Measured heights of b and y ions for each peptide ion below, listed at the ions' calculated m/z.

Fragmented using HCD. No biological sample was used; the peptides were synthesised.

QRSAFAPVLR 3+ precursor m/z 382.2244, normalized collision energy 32
484.324: 100 = y4+
590.305: 54 = b5+
443.236: 49 = b4+
387.271: 41 = y3+
175.119: 38 = y1+
242.666: 37 = y4++
288.203: 28 = y2+
661.342: 13 = b6+
372.199: 12 = b3+
555.361: 11 = y5+
222.122: 2 = b4++
702.430: 2 = y6+
430.753: 1 = y8++
295.656: 1 = b5++
429.235: 1 = b8++
508.804: 1 = y9++
278.184: 1 = y5++

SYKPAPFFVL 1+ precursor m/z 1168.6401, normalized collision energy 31
622.360: 100 = y5+
790.450: 65 = y7+
547.287: 52 = b5+
918.545: 33 = y8+
1037.546: 25 = b9+
476.250: 13 = b4+
379.198: 13 = b3+
378.239: 13 = y3+
693.397: 12 = y6+
791.409: 12 = b7+

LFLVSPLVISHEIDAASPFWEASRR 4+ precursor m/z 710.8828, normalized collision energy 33
261.160: 100 = b2+
929.945: 79 = y16++
986.487: 75 = y17++
761.062: 57 = y20+++
790.073: 56 = y21+++
886.429: 33 = y15++
1141.090: 31 = y20++
639.323: 31 = y11++
1036.021: 31 = y18++
817.900: 26 = y14++
374.244: 25 = b3+
753.378: 22 = y13++
1184.606: 21 = y21++
1092.563: 17 = y19++
175.119: 12 = y1+
823.096: 10 = y22+++
696.836: 10 = y12++
691.017: 9 = y18+++
1277.639: 9 = y11+
657.994: 8 = y17+++
620.299: 8 = y16+++
591.289: 7 = y15+++
728.711: 6 = y19+++
524.770: 4 = y8++
1234.140: 4 = y22++
489.289: 3 = y4+
804.411: 3 = y6+
568.286: 3 = y9++
245.148: 3 = y4++
1048.532: 3 = y8+
860.790: 3 = y23+++
1135.564: 2 = y9+
603.804: 2 = y10++
618.332: 1 = y5+
473.312: 1 = b4+

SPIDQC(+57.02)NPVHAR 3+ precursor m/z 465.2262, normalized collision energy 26
548.751: 100 = y9++
383.215: 76 = y3+
579.336: 75 = y5+
605.293: 63 = y10++
185.092: 41 = b2+
290.172: 26 = y5++
175.119: 24 = y1+
693.379: 22 = y6+
815.335: 17 = b7+
491.238: 16 = y8++
246.156: 16 = y2+
853.410: 15 = y7+
427.208: 12 = y7++
653.820: 11 = y11++
482.283: 9 = y4+
192.111: 8 = y3++
298.176: 8 = b3+
541.262: 8 = b5+
413.203: 8 = b4+
1096.495: 5 = y9+
347.193: 5 = y6++
610.280: 5 = b11++
701.292: 3 = b6+

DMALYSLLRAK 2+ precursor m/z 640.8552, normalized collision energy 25
318.112: 100 = b3+
850.515: 96 = y7+
687.451: 64 = y6+
517.821: 41 = y9++
247.075: 38 = b2+
431.196: 36 = b4+
963.599: 26 = y8+
583.342: 25 = y10++
482.303: 22 = y8++
1034.636: 19 = y9+
487.335: 15 = y4+
600.419: 13 = y5+
374.251: 12 = y3+
594.259: 9 = b5+
218.150: 7 = y2+
1063.560: 7 = b9+
147.113: 7 = y1+
425.761: 6 = y7++
1134.598: 5 = b10+
681.291: 3 = b6+
532.284: 3 = b9++
794.375: 2 = b7+
907.459: 2 = b8+
344.229: 1 = y6++

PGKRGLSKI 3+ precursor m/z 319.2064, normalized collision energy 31
132.102: 100 = y1+
429.780: 45 = y8++
412.759: 40 = b8++
348.711: 38 = b7++
609.383: 31 = b6+
496.299: 30 = b5+
260.197: 21 = y2+
305.195: 18 = b6++
155.081: 17 = b2+
439.278: 16 = b4+
696.415: 15 = b7+
347.229: 12 = y3+
283.176: 10 = b3+
673.436: 6 = y6+

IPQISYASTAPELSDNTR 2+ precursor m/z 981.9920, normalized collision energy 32
1511.697: 100 = y14+
931.448: 94 = y8+
339.203: 86 = b3+
1190.565: 71 = y11+
1261.602: 59 = y12+
1424.665: 47 = y13+
1103.533: 37 = y10+
1002.485: 35 = y9+
390.210: 34 = y3+
1624.781: 31 = y15+
705.353: 23 = y6+
452.287: 17 = b4+
925.450: 16 = y17++
1752.840: 15 = y16+
175.119: 10 = y1+
211.144: 9 = b2+
773.419: 7 = b7+
834.395: 7 = y7+
592.269: 7 = y5+

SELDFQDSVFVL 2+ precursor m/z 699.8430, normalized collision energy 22
1168.516: 100 = b10+
1021.447: 71 = b9+
231.170: 50 = y2+
132.102: 17 = y1+
378.239: 16 = y3+
1267.584: 12 = b11+
217.082: 11 = b2+
445.193: 9 = b4+
592.261: 8 = b5+

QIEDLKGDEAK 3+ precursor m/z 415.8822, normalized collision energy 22
380.714: 100 = y7++
502.748: 72 = y9++
438.227: 38 = y8++
519.241: 29 = y5+
218.150: 23 = y2+
324.172: 14 = y6++
559.290: 9 = y10++
486.219: 8 = b4+
647.336: 6 = y6+
147.113: 5 = y1+
347.193: 5 = y3+
242.150: 4 = b2+
550.267: 3 = b10++
514.748: 1 = b9++
760.420: 1 = y7+
462.219: 1 = y4+
371.193: 1 = b3+
260.124: 1 = y5++
450.227: 1 = b8++
599.304: 1 = b5+
875.447: 1 = y8+

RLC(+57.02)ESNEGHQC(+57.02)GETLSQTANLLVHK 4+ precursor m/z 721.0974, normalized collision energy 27
829.836: 100 = b14++
895.536: 68 = y8+
723.451: 63 = y6+
886.378: 57 = b15++
794.488: 53 = y7+
779.312: 42 = b13++
929.894: 37 = b16++
147.113: 35 = y1+
284.172: 28 = y2+
555.817: 28 = y10++
496.324: 26 = y4+
993.923: 26 = b17++
383.240: 22 = y3+
696.634: 20 = b18+++
796.022: 19 = b21+++
553.560: 17 = b14+++
1023.595: 17 = y9+
1110.627: 16 = y10+
686.280: 13 = b11++
448.272: 12 = y8++
609.408: 11 = y5+
1136.987: 11 = b20++
362.229: 11 = y6++
714.791: 10 = b12++
620.265: 9 = b16+++
646.298: 9 = b5+
542.235: 9 = b9++
645.995: 8 = y17+++

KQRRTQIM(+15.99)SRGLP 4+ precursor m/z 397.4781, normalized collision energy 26
491.281: 100 = b12+++
116.071: 56 = y1+
453.586: 27 = b11+++
444.251: 6 = y11+++
529.309: 4 = y5+
442.277: 4 = y4+
434.579: 3 = b10+++
456.280: 3 = b7++
399.738: 3 = b6++
353.534: 1 = b8+++
486.937: 1 = y12+++
304.523: 1 = b7+++
676.345: 1 = y6+
529.798: 1 = b8++
266.828: 1 = b6+++
229.155: 1 = y2+
285.185: 1 = b4++

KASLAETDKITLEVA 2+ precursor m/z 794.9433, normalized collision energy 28
750.419: 100 = b14++
700.885: 77 = b13++
701.383: 47 = b7+
636.364: 26 = b12++
600.335: 25 = b6+
816.410: 21 = b8+
1057.589: 21 = b10+
471.293: 20 = b5+
579.822: 18 = b11++
944.505: 18 = b9+
189.123: 16 = y2+
400.255: 16 = b4+
1158.636: 12 = b11+
200.139: 11 = b2+
1271.721: 8 = b12+
287.171: 8 = b3+
1189.631: 7 = y11+
1400.763: 6 = b13+
989.551: 6 = y9+
318.166: 6 = y3+
1389.747: 6 = y13+
529.298: 6 = b10++
1118.594: 5 = y10+
431.250: 3 = y4+